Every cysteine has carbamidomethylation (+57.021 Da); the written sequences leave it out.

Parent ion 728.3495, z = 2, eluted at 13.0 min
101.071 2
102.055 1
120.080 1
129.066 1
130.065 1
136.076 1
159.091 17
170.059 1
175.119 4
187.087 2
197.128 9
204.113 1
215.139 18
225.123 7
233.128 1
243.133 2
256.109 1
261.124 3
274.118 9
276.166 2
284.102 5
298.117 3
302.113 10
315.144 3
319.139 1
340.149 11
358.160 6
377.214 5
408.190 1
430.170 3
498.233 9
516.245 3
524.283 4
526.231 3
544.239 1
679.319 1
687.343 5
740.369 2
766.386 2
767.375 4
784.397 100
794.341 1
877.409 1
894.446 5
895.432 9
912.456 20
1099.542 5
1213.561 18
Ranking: {"EIDWQPYFTTR": 0.99}
Mods: none
Elemental formula: C68H94N16O20
Monoisotopic mass: 1454.6830 Da
Mass error: +1.0 ppm
Matched intensity: 86%
Backbone bonds with an ion: 9 of 10
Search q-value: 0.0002
Precursor neutral mass: 1454.684 Da
Peaks accounted for:
784.397  y(6)
912.456  y(7)
1213.561  y(9)
215.139  a(2)
159.091  immonium W
340.149  b(3)-H2O
302.113  internal-DW
274.118  internal-DW-CO
895.432  y(7)-NH3
225.123  b(2)-H2O
358.160  b(3)
894.446  y(7)-H2O
687.343  y(5)
377.214  y(3)
175.119  y(1)
524.283  y(4)
767.375  y(6)-NH3
526.231  b(4)-H2O
315.144  internal-WQ
261.124  internal-PY
430.170  internal-DWQ
516.245  a(4)
243.133  b(2)
101.071  immonium Q
276.166  y(2)
766.386  y(6)-H2O
408.190  internal-PYF
233.128  internal-PY-CO
544.239  b(4)
120.080  immonium F
102.055  a(1)
136.076  immonium Y

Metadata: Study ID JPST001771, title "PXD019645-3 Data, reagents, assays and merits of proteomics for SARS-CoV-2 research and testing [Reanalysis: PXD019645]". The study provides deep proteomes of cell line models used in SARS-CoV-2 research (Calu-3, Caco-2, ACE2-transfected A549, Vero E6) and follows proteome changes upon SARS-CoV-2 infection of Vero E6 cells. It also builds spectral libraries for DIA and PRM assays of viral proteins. Sample details: material: cells. Cleavage enzyme: trypsin. MS used: Orbitrap Fusion Lumos.